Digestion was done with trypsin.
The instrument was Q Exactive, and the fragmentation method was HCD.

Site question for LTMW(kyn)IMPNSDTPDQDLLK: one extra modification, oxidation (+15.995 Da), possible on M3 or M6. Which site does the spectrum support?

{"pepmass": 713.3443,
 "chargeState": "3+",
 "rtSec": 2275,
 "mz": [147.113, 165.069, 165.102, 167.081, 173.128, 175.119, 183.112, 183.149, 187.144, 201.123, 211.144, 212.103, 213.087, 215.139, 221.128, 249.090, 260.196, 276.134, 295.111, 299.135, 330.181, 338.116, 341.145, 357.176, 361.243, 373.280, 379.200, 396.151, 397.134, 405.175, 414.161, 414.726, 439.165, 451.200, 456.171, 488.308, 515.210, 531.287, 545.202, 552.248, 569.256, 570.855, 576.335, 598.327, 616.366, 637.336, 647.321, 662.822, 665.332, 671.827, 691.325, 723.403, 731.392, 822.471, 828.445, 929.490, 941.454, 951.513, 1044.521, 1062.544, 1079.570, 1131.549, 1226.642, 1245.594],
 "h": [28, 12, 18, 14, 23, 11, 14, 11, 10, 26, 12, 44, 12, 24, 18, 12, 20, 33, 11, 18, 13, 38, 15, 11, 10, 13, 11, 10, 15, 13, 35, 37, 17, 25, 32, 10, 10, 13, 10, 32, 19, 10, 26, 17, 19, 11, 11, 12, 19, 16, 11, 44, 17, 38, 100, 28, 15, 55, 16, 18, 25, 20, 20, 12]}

The residue carrying it is M3: LTM(ox)W(kyn)IMPNSDTPDQDLLK. Take b4 at 552.248 and b5 at 665.332: this evidence fits M3 and not M6.

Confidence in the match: 90%
Annotated peaks: [(147.113, "y1"), (260.196, "y2"), (373.280, "y3"), (187.144, "y3++"), (488.308, "y4"), (616.366, "y5"), (731.392, "y6"), (828.445, "y7"), (414.726, "y7++"), (929.490, "y8"), (1044.521, "y9"), (1131.549, "y10"), (1245.594, "y11"), (671.827, "y12++"), (215.139, "b2"), (552.248, "b4"), (665.332, "b5"), (662.822, "y12-H2O++"), (647.321, "b5-H2O"), (637.336, "a5"), (299.135, "int(PNS)"), (341.145, "int(PDQ)"), (357.176, "int(QDL)"), (414.161, "int(PNSD)"), (439.165, "int(TM(ox)W(kyn))"), (451.200, "int(M(ox)W(kyn)I)"), (456.171, "int(PDQD)"), (515.210, "int(PNSDT)"), (569.256, "int(PDQDL)")]